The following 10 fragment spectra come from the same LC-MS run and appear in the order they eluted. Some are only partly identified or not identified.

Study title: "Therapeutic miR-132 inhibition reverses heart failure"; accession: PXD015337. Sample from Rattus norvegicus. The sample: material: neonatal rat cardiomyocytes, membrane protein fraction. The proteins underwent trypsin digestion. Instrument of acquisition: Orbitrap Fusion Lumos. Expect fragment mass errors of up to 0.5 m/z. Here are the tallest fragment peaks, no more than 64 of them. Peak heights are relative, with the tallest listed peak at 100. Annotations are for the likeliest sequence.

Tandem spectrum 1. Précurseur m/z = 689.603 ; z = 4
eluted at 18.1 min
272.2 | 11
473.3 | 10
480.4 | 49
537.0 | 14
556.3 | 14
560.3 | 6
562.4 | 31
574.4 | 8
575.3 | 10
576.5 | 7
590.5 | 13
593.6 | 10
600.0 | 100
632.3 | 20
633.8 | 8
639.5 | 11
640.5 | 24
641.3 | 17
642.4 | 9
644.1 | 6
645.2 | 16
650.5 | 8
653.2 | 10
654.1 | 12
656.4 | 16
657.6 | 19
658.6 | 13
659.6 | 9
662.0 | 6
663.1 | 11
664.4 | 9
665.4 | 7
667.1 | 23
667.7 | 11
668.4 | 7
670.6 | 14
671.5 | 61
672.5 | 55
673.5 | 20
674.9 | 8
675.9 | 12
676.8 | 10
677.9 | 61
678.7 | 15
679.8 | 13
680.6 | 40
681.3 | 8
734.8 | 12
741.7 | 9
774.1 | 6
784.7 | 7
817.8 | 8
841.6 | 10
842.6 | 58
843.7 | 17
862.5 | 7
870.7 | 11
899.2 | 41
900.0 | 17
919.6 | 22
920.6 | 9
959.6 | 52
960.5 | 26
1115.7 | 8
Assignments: {"480.4": "y9++", "537.0": "y10++", "562.4": "b15+++", "600.0": "b16+++", "645.2": "y6-H2O or y12++", "671.5": "y13-H2O++", "680.6": "y13++", "734.8": "b13++", "841.6": "b23+++", "842.6": "b15++", "862.5": "y8", "899.2": "b16++", "959.6": "y9", "960.5": "y9 M+1"}
Match: KRPETRPSSDLEASELPAQQETASK
Certainty: probable, 90%
Close rivals: -
Chemical formula: C114H191N35O44; Order not fixed by the main ion series: K1-E12, S14-E15, A18-A23, S24-K25

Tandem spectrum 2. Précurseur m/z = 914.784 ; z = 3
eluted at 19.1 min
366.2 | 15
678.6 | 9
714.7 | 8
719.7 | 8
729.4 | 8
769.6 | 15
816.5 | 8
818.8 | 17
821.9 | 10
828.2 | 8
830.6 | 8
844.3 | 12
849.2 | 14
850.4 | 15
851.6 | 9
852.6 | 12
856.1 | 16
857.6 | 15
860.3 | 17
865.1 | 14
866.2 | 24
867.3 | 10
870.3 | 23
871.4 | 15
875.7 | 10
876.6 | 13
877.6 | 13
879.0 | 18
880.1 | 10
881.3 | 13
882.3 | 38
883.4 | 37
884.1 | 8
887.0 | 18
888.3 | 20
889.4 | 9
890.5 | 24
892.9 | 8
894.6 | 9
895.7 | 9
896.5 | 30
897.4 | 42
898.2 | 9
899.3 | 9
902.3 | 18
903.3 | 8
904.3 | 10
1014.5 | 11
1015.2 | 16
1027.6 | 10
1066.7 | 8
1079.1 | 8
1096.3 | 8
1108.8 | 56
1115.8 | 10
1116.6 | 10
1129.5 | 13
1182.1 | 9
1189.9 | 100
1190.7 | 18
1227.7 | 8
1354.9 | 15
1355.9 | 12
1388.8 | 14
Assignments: {"729.4": "b7", "856.1": "b18-H2O++", "865.1": "b18++", "882.3": "b9-NH3", "1014.5": "y10", "1015.2": "b21++", "1079.1": "b22++", "1115.8": "y11", "1129.5": "b11", "1227.7": "y25-H2O++", "1388.8": "b14"}
Match: KAASQQDAVTEGAMPAATGKDQPPSTGK
Certainty: probable, 90%
Close rivals: -
Chemical formula: C113H188N34O43S; Order not fixed by the main ion series: K1-D7, A8-E11, G12-M14, P15-A17, G19-D21, P23-K28

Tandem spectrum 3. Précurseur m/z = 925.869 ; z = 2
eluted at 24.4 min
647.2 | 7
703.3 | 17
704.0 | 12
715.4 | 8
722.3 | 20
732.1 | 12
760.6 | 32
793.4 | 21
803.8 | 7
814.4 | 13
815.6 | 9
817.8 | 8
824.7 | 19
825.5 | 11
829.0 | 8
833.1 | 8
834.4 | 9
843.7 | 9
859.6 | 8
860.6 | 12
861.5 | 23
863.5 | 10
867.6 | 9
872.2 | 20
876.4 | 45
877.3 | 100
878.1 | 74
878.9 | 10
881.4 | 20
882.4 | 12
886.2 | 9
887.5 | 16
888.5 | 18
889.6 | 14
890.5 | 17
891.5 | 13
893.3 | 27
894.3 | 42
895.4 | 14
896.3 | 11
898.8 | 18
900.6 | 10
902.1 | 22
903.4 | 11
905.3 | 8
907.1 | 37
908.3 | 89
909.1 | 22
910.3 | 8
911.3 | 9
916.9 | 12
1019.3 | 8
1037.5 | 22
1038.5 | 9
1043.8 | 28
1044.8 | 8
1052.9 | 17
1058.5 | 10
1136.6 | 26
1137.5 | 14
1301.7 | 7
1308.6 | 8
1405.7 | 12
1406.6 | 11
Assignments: {"647.2": "y6-H2O", "703.3": "y14++", "715.4": "b8", "722.3": "y7", "732.1": "y15++", "760.6": "y16++", "793.4": "y8", "814.4": "b9", "815.6": "b9 M+1", "860.6": "y18++", "890.5": "y9-H2O", "908.3": "y9", "909.1": "y9 M+1", "916.9": "precursor-H2O++", "1037.5": "y10", "1038.5": "y10 M+1", "1058.5": "b11", "1136.6": "y11", "1137.5": "y11 M+1", "1301.7": "b14", "1308.6": "y13", "1405.7": "y14", "1406.6": "y14 M+1"}
Match: MAEGGPGDVEDAGDC(+57.02)SGAR
Certainty: confident, 99%
Close rivals: -
Chemical formula: C70H111N23O32S2; Order not fixed by the main ion series: A2-E3, G7-D8, G13-D14, C15-R19

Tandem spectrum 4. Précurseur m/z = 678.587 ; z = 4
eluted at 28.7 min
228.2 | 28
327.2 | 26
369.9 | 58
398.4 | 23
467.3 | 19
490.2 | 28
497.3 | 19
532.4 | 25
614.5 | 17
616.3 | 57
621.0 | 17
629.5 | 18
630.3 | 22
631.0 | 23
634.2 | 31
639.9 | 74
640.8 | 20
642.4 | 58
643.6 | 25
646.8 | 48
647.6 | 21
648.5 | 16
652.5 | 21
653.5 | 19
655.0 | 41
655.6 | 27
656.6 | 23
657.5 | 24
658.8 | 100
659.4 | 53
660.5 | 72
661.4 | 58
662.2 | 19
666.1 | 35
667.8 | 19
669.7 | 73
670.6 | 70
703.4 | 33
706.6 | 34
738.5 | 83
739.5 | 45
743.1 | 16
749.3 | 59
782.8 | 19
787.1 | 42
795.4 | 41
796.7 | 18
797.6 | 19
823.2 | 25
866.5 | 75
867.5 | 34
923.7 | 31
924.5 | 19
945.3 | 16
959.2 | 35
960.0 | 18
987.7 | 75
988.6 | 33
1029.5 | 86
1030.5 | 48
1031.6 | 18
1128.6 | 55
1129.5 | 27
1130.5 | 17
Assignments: {"369.9": "y8++", "398.4": "y9++", "467.3": "b6", "497.3": "y5", "655.0": "y23+++", "706.6": "y25+++", "738.5": "y8", "739.5": "y8 M+1", "749.3": "b10 or y27+++", "787.1": "y28+++", "795.4": "y9", "866.5": "y10", "867.5": "y10 M+1", "923.7": "b23++", "959.2": "b24++", "987.7": "b25++"}
Match: GAPGAIGAPGPAGASGDRGEAGAAGPSGPAGPR
Certainty: probable, 90%
Close rivals: -
Chemical formula: C112H179N39O40; Order not fixed by the main ion series: G1-A5, G7-A8, P9-G10, P11-A23, P26-G28, P29-R33

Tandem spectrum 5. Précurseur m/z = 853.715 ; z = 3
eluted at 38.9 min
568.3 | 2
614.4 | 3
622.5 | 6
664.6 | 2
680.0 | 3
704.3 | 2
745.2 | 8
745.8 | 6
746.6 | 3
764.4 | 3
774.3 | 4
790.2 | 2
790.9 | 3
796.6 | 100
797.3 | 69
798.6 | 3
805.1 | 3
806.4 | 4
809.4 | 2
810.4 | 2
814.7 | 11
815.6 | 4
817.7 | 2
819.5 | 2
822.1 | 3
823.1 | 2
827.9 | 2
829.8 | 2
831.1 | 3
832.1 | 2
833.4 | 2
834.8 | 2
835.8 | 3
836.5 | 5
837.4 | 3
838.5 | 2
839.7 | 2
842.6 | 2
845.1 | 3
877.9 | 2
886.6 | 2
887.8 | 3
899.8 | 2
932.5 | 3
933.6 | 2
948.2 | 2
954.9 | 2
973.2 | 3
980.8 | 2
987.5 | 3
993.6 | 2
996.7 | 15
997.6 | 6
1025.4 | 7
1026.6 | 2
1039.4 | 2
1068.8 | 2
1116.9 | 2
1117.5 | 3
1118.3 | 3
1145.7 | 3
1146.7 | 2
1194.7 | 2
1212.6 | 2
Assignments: {"568.3": "b7", "614.4": "y6", "680.0": "y13++", "745.2": "y23+++", "796.6": "y25+++", "814.7": "y16++", "819.5": "b10", "932.5": "b11", "933.6": "b11 M+1", "996.7": "y20++", "1145.7": "y24++"}
Match: GDPGPSGPPGLPGDDGERGDDGEVGPR
Certainty: confident, 99%
Close rivals: -
Chemical formula: C104H159N33O43; Order not fixed by the main ion series: G1-D2, P5-G7, P8-G10, P12-D14, D15-D21, G22-R27

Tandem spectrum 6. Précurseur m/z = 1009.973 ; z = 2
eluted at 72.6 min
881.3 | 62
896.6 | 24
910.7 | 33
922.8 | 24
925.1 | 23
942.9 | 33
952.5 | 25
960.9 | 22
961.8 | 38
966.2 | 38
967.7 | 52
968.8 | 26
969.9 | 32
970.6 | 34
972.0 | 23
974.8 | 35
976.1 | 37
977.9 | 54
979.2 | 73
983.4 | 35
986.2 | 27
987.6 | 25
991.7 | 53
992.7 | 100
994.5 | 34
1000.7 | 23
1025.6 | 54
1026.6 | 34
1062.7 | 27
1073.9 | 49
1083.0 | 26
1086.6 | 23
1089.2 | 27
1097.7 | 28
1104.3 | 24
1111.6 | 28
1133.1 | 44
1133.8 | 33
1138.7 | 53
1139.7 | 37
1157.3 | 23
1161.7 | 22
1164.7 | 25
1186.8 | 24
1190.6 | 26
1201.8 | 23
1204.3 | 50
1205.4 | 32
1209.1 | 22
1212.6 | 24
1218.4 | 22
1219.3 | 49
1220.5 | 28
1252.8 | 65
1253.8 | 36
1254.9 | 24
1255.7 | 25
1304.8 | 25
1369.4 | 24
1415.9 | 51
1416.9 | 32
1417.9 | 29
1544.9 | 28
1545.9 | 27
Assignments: {"881.3": "b8", "910.7": "y8", "994.5": "b9", "1025.6": "y9", "1026.6": "y9 M+1", "1138.7": "y10", "1139.7": "y10 M+1", "1252.8": "y11", "1253.8": "y11 M+1", "1415.9": "y12", "1416.9": "y12 M+1", "1544.9": "y13", "1545.9": "y13 M+1"}
Match: GSC(+57.02)GLEYNLDYTELGLSK
Certainty: probable, 90%
Close rivals: -
Chemical formula: C87H135N21O32S; Order not fixed by the main ion series: G1-L5, Y11-K18

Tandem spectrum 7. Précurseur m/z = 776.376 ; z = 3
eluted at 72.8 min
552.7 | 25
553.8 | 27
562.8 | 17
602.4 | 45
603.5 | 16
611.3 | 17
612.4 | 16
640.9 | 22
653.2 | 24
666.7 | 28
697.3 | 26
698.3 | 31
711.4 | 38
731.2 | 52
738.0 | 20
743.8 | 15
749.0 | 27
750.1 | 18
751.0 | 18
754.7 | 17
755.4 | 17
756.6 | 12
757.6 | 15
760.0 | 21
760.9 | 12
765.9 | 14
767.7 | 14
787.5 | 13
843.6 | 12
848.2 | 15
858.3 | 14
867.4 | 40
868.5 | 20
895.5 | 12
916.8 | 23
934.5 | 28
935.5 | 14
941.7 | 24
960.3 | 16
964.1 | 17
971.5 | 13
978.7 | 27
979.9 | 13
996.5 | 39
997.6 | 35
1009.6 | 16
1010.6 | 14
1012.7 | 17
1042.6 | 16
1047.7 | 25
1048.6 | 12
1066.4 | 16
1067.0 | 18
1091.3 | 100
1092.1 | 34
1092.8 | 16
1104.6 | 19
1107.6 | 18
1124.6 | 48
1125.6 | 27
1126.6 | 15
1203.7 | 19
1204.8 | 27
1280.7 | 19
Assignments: {"640.9": "b15++", "848.2": "b19++", "867.4": "b20-H2O++", "1009.6": "b12", "1047.7": "y11", "1048.6": "y11 M+1", "1104.6": "y12", "1280.7": "b15"}
Match: (-17.03)-QAGVAAAASLVSVDGEVDAGGEGGTR
Certainty: possible, 50%
Close rivals: -

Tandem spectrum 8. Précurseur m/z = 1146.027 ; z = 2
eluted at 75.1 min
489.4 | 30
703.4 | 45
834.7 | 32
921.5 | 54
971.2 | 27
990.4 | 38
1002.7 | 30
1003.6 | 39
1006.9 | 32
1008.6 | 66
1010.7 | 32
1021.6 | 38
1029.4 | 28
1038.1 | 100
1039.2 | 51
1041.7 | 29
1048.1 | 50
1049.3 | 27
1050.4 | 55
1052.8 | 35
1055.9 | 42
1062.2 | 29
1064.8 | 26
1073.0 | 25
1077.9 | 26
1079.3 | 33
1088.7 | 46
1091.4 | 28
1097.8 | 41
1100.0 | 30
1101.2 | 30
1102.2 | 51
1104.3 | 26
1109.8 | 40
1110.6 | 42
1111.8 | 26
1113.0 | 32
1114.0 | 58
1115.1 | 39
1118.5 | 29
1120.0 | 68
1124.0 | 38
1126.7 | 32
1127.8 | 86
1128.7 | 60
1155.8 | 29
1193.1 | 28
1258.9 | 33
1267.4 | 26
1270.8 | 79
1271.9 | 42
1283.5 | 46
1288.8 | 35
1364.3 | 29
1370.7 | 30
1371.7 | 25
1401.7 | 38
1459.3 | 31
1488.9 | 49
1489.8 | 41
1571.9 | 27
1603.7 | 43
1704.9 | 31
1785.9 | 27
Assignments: {"489.4": "y4", "703.4": "y6", "834.7": "y7", "921.5": "y8", "1008.6": "y9", "1021.6": "b9", "1029.4": "y18-H2O++", "1118.5": "b10-H2O", "1155.8": "y10", "1270.8": "y11", "1271.9": "y11 M+1", "1283.5": "b11", "1370.7": "b12", "1371.7": "b12 M+1", "1401.7": "y12", "1488.9": "y13", "1489.8": "y13 M+1", "1603.7": "y14", "1704.9": "y15", "1785.9": "b16-NH3"}
Match: SQIEETDSMDFSSMTLTQIK
Certainty: confident, 99%
Close rivals: -
Chemical formula: C95H155N23O38S2; Order not fixed by the main ion series: S1-E5, T15-L16, T17-K20

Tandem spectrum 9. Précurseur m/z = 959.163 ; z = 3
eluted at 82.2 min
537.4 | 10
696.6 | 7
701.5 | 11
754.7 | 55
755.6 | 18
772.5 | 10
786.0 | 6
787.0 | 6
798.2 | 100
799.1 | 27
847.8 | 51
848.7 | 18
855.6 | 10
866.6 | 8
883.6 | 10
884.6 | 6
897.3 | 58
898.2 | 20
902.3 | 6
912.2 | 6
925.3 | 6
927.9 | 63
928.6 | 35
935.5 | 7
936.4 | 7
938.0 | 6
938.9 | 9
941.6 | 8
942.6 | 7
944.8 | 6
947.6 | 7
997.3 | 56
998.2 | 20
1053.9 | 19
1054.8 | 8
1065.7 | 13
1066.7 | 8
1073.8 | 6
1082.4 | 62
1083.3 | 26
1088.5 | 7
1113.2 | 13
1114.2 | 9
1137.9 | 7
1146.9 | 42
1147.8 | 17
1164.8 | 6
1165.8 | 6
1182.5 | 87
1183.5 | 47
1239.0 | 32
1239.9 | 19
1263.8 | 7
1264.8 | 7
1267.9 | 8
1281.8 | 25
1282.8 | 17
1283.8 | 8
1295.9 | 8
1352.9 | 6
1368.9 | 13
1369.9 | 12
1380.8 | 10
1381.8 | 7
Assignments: {"701.5": "y6", "754.7": "y14++", "772.5": "y7", "798.2": "y15++", "847.8": "y16++", "883.6": "b9", "884.6": "b9 M+1", "897.3": "y17++", "997.3": "y19++", "1053.9": "y20++", "1065.7": "b11-H2O", "1066.7": "b11-H2O M+1", "1082.4": "y21++", "1146.9": "y22++", "1182.5": "y23++ or b12", "1239.0": "y24++", "1281.8": "b13", "1282.8": "b13 M+1", "1368.9": "b14", "1369.9": "b14 M+1"}
Match: TANLLAEGLSLVVSPDSIHSVAPENEGR
Certainty: probable, 90%
Close rivals: -
Chemical formula: C123H203N35O44; Order not fixed by the main ion series: T1-L4, L5-A6, S10-L11, P15-V21, P23-R28

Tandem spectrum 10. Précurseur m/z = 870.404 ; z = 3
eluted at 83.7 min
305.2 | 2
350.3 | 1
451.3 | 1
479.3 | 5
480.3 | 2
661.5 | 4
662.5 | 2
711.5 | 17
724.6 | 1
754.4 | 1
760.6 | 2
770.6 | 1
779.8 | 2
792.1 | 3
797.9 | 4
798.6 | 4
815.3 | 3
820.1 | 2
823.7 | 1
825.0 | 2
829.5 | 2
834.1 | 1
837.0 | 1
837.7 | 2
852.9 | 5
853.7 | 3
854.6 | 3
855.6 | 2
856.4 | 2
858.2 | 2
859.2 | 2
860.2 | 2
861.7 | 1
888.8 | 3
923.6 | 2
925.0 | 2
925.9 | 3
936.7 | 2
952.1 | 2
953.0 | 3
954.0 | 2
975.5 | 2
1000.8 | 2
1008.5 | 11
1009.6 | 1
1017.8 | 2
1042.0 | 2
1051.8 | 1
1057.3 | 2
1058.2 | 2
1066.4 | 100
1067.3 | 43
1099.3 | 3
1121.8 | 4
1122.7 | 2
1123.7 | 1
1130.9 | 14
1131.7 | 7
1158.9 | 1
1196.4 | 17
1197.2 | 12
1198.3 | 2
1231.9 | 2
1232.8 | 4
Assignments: {"479.3": "b4", "480.3": "b4 M+1", "711.5": "y18+++", "953.0": "y16++", "1008.5": "y17-H2O++", "1066.4": "y18++", "1130.9": "y19++", "1196.4": "y20++"}
Match: FAMEPEEFDSDALQEFVMAFKK
Certainty: probable, 90%
Close rivals: -
Chemical formula: C119H173N25O37S2; Order not fixed by the main ion series: F1-A2, P5-E6, E7-K22